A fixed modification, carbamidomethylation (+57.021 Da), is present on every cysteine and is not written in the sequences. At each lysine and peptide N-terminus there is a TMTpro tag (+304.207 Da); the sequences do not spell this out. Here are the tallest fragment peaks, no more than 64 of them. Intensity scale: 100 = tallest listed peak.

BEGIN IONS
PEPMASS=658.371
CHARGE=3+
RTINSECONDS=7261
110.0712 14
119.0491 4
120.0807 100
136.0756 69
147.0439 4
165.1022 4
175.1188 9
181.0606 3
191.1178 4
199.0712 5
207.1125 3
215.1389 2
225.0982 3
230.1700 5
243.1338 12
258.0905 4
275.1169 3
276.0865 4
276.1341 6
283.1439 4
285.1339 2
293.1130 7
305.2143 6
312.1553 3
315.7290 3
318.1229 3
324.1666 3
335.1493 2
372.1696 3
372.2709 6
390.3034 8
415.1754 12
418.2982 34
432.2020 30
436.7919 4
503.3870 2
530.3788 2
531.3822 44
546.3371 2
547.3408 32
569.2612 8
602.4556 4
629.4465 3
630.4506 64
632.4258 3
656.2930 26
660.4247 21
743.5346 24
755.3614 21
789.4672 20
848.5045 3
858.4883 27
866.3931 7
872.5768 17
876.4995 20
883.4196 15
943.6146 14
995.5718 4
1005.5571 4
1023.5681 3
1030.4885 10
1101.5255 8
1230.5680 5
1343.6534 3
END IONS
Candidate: LLVLEAFQVSHPCR
Conf.: confident
Next best: none
Bonds covered: 13 of 13
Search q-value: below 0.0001
Source protein: Maleylacetoacetate isomerase (GSTZ1, O43708)
Protein positions: 193-206
Taxon: Homo sapiens
Fragment assignments:
ion	m/z
immonium H	110.0712
immonium F	120.0807
y1	175.1188
int(LE-CO)	215.1389
int(SH)	225.0982
int(LE)	243.1338
int(PC)	258.0905
int(FQ)	276.1341
y4++	285.1339
intact tag	305.2143
y2-NH3	318.1229
int(VSH)	324.1666
y2	335.1493
a1	390.3034
y3-NH3	415.1754
b1	418.2982
y3	432.2020
a2	503.3870
b2	531.3822
y4	569.2612
a3	602.4556
b3	630.4506
y5	656.2930
b4	743.5346
y6	755.3614
y7-NH3	866.3931
b5	872.5768
y7	883.4196
b6	943.6146
y8	1030.4885
y9	1101.5255
y10	1230.5680
y11	1343.6534

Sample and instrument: Sample species: Homo sapiens. Digestion protease: trypsin. Fragmentation: HCD; instrument: Orbitrap Exploris 480.